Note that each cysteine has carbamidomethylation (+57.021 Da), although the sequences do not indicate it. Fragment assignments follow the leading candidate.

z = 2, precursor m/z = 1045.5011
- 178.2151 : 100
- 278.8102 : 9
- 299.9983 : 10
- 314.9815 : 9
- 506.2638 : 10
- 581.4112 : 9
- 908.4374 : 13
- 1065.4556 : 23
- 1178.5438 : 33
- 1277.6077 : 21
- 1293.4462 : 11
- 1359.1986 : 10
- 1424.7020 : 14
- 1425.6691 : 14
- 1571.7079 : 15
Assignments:
y9	1065.4556
y10	1178.5438
y11	1277.6077
y13	1571.7079
Leading candidate: YIK[GG]M[Oxidation]FVLDEADEMLSR
Confidence in the match: 90%
Modifications: a diglycine remnant of ubiquitin on K3 and oxidation on M4 | Theoretical neutral mass: 2088.9860 Da | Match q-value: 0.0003 | Observed mass: 2088.988 Da | Order taken from the database: Y1-K3, M4-F5, D8-R16

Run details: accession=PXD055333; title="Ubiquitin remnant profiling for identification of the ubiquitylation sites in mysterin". Organism: Homo sapiens. Conditions of this sample: strain: HEK293T; material: cells; genotype: mysterin RING finger mutant (H4014N) overexpression; extract: K-ε-GG ubiquitin remnant peptide enrichment. Proteins were digested with trypsin. Mass spectrometer Orbitrap Fusion Lumos, fragmentation HCD.